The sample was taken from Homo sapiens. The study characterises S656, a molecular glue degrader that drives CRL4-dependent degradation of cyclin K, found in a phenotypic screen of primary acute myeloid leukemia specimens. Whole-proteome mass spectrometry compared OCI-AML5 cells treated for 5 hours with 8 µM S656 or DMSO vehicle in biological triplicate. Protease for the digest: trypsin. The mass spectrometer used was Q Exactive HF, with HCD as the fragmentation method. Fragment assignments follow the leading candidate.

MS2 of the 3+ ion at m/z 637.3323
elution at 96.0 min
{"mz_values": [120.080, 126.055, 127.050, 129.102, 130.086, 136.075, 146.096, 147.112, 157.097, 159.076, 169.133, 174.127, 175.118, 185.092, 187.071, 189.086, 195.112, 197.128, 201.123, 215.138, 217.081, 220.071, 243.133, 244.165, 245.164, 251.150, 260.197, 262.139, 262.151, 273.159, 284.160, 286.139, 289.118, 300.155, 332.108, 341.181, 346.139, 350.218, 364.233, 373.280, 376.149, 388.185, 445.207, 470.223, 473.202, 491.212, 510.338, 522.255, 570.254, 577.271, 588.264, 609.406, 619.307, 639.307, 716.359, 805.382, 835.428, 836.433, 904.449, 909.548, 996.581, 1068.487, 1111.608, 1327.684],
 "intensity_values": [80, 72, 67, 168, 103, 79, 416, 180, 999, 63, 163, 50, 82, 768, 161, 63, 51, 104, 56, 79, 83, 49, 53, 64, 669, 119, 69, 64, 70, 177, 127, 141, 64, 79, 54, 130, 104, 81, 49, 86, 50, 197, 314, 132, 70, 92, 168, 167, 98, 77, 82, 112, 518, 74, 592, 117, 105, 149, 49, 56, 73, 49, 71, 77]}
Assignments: 147.112 -> y1, 260.197 -> y2, 373.280 -> y3, 510.338 -> y4, 609.406 -> y5, 909.548 -> y8, 996.581 -> y9, 1111.608 -> y10, 1327.684 -> y12, 185.092 -> b2, 284.160 -> b3, 341.181 -> b4, 470.223 -> b5, 129.102 -> y1-18, 130.086 -> y1-17, 157.097 -> a2, 286.139 -> internal-VGE, 300.155 -> internal-GEL, 332.108 -> internal-SED, 350.218 -> internal-VHL, 364.233 -> internal-HLI
Peptide candidates:
#1 (+26.02)-SAVGELSEDSSNVVHLIK, high, 85%
Modified residues: an acetaldehyde adduct on the N-terminus | Bond coverage: 13 of 17 | Neutral mass: 1908.975 Da | Stretches of unproven order: S1-A2, S7-E8, S11-V13